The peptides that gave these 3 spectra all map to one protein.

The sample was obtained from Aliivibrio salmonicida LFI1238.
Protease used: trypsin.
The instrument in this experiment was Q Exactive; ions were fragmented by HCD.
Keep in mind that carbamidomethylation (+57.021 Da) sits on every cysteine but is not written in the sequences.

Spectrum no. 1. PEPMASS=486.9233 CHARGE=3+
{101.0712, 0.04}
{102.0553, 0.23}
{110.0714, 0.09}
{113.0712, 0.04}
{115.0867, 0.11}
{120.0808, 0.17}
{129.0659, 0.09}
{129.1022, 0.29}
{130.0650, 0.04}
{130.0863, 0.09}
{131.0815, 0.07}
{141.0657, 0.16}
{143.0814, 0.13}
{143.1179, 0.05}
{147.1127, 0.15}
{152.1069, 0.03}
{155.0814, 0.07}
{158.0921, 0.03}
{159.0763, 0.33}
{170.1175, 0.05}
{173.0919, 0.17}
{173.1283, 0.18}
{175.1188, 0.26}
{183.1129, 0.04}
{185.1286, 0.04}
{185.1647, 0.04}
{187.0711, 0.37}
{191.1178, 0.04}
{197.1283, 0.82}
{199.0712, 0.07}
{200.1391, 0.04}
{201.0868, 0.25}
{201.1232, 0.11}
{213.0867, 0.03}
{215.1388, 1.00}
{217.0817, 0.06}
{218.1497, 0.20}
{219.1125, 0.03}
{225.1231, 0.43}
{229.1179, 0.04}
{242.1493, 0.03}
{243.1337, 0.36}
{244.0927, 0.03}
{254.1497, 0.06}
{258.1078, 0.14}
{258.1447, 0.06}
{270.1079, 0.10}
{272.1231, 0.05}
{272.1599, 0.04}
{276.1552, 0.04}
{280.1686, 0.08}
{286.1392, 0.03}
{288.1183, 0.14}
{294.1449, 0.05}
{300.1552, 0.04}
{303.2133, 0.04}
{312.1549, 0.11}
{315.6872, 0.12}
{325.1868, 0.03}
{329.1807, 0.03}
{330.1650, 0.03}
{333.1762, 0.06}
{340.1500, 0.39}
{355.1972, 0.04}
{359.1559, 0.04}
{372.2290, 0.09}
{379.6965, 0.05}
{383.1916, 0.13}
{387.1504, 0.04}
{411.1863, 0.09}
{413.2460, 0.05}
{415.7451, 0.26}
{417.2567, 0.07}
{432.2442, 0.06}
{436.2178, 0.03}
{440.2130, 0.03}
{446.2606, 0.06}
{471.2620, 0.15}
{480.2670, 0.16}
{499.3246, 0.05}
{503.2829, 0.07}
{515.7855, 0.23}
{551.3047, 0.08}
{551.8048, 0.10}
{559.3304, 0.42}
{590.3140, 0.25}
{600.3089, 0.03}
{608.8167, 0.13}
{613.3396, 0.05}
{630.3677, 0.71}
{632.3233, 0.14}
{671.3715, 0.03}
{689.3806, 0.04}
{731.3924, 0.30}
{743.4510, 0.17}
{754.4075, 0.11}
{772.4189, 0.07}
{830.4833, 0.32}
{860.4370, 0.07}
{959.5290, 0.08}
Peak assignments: {"175.1188": "y1 +R", "303.2133": "y2 +K", "417.2567": "y3 +N", "559.3304": "y5 +AA", "280.1686": "y5^2", "630.3677": "y6 +A", "315.6872": "y6^2", "743.4510": "y7 +L", "372.2290": "y7^2", "830.4833": "y8 +S", "415.7451": "y8^2", "959.5290": "y9 +E", "480.2670": "y9^2", "515.7855": "y10^2 +A", "551.3047": "y11^2 +A", "608.8167": "y12^2 +D", "243.1337": "b2 +EL", "158.0921": "y1-17", "471.2620": "y4-17", "613.3396": "y6-17", "600.3089": "y12-17^2", "225.1231": "b2-18", "340.1500": "b3-18", "411.1863": "b4-18", "102.0553": "a1", "215.1388": "a2", "330.1650": "a3", "115.0867": "int. AA-28", "143.0814": "int. AA", "159.0763": "int. DA-28", "173.0919": "int. AE-28", "173.1283": "int. SL-28", "183.1129": "int. SL-18", "185.1286": "int. LA", "187.0711": "int. DA", "199.0712": "int. ES-18", "201.0868": "int. AE", "201.1232": "int. SL", "217.0817": "int. ES", "229.1179": "int. LD", "254.1497": "int. SLA-18", "258.1078": "int. DAA", "270.1079": "int. AES-18", "272.1231": "int. AAE", "272.1599": "int. SLA", "288.1183": "int. AES", "300.1552": "int. LDA", "359.1559": "int. AAES", "387.1504": "int. DAAE", "551.8048": "y11^2 iso1"}
Putative peptide: ELDAAESLAAANKR (almost certain, 99%)
Apparently also in the isolation window: LEVGEGIEK (2+), giving y1 147.1127, y2 276.1552, y4 446.2606, y6 632.3233, y7 731.3924, y8 860.4370

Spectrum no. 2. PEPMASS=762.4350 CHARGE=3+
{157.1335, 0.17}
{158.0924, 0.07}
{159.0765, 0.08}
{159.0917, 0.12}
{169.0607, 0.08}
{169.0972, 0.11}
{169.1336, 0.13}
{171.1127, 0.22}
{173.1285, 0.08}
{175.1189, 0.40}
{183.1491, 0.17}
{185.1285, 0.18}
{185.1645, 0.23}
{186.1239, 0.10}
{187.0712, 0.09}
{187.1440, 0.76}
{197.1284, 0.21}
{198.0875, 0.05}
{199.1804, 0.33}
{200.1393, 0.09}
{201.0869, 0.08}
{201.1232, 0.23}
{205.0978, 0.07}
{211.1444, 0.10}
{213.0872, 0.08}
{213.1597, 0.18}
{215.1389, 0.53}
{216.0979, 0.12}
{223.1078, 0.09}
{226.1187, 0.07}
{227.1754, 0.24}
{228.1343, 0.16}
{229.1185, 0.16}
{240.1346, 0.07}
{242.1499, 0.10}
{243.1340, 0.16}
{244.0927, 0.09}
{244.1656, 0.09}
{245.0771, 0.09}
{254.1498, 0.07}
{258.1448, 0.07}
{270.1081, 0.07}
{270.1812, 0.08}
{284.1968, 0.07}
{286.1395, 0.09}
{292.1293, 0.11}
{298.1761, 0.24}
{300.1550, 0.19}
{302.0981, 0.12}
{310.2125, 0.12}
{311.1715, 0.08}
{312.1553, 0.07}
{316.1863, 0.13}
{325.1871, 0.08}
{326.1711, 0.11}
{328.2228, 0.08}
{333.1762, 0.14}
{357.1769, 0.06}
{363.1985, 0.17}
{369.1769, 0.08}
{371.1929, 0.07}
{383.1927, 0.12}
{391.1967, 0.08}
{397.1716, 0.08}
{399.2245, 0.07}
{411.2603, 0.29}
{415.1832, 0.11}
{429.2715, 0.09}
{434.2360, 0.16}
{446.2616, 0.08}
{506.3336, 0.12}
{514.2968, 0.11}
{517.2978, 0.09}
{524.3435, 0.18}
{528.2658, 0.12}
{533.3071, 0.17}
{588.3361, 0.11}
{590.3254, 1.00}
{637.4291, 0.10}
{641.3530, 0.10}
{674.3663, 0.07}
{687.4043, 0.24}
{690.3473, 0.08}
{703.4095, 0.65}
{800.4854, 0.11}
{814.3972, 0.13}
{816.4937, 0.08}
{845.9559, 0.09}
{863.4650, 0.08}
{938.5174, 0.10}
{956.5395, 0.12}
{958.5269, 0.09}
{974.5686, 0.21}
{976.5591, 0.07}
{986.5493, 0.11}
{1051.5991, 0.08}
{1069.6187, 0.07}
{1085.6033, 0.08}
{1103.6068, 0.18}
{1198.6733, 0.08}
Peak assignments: {"175.1189": "y1 +R", "363.1985": "y3 +ST", "434.2360": "y4 +A", "533.3071": "y5 +V", "590.3254": "y6 +G", "703.4095": "y7 +L", "816.4937": "y8 +I", "974.5686": "y10 +GT", "1103.6068": "y11 +E", "215.1389": "b2 +TL", "316.1863": "b3 +T", "429.2715": "b4 +I", "1069.6187": "b10", "158.0924": "y1-17", "1085.6033": "y11-18", "1198.6733": "y12-18", "863.4650": "y17-18^2", "976.5591": "y19-18^2", "197.1284": "b2-18", "298.1761": "b3-18", "411.2603": "b4-18", "524.3435": "b5-18", "637.4291": "b6-18", "938.5174": "b9-18", "1051.5991": "b10-18", "187.1440": "a2", "159.0765": "int. GT", "169.0607": "int. EG-18", "171.1127": "int. LG", "187.0712": "int. EG", "199.1804": "int. IL-28", "227.1754": "int. IL", "228.1343": "int. GVA", "240.1346": "int. VAS-18", "243.1340": "int. EL", "245.0771": "int. DE", "258.1448": "int. VAS", "270.1812": "int. LGV", "284.1968": "int. LLG", "286.1395": "int. LGD", "300.1550": "int. IEG", "302.0981": "int. GDE", "310.2125": "int. LTI-18", "328.2228": "int. LTI", "399.2245": "int. LLGD", "415.1832": "int. LGDE"}
Putative peptide: TLTILLGDELIEGTILGVASTR (almost certain, 99%)

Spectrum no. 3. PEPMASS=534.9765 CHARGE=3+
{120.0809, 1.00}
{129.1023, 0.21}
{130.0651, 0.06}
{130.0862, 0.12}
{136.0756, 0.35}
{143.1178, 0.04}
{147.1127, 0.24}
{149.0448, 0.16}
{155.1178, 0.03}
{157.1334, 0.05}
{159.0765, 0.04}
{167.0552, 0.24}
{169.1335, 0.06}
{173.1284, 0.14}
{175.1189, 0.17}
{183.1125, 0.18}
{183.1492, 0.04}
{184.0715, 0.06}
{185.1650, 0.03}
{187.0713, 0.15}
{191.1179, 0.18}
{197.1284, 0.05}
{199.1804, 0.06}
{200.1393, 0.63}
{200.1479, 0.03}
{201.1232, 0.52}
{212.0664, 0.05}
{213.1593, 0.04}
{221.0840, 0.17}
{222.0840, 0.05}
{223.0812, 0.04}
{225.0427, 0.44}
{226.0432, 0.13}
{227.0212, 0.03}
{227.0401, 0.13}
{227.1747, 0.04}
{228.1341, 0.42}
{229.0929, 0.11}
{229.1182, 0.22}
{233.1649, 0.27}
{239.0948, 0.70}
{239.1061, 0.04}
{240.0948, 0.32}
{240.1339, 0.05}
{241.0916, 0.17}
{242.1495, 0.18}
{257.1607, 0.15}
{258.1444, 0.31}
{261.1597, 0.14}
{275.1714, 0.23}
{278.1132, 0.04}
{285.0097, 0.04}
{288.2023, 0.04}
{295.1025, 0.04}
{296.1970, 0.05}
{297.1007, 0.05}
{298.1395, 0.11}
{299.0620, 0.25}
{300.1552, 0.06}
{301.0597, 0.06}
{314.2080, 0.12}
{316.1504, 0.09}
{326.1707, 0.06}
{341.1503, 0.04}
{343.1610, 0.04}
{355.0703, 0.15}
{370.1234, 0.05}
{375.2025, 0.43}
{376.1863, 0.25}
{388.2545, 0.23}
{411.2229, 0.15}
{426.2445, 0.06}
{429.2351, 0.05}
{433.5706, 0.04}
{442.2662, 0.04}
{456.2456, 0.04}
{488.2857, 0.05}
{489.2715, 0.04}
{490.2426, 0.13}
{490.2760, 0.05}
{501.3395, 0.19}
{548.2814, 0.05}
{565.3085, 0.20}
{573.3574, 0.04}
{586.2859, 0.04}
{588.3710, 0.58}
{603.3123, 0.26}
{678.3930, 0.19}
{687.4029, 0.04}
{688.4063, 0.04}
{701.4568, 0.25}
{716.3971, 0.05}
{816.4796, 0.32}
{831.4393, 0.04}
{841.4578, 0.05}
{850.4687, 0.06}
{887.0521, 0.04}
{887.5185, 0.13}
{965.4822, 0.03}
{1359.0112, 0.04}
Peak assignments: {"147.1127": "y1 +K", "275.1714": "y2 +Q", "388.2545": "y3 +L", "501.3395": "y4 +L", "588.3710": "y5 +S", "701.4568": "y6 +I", "816.4796": "y7 +D", "887.5185": "y8 +A", "228.1341": "b2 +NL", "375.2025": "b3 +F", "488.2857": "b4 +L", "603.3123": "b5 +D", "716.3971": "b6 +I", "129.1023": "y1-18", "130.0862": "y1-17", "257.1607": "y2-18", "258.1444": "y2-17", "586.2859": "b5-17", "200.1393": "a2", "688.4063": "a6", "296.1970": "int. ISL-18", "298.1395": "int. DIS-18", "300.1552": "int. DIA", "314.2080": "int. ISL", "316.1504": "int. DIS", "376.1863": "int. FLD", "429.2351": "int. DISL", "442.2662": "int. SLLQ", "489.2715": "int. LFLD", "120.0809": "imm F"}
Putative peptide: NLFLDIADISLLQK (almost certain, 99%)

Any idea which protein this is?
Glycine--tRNA ligase beta subunit (glyS, B6EGT3).

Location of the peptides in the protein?
TLTILLGDELIEGTILGVASTR (162-183), ELDAAESLAAANKR (570-583), NLFLDIADISLLQK (675-688).

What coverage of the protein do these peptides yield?
The sequence coverage is 50 of 688 residues, equal to 7%.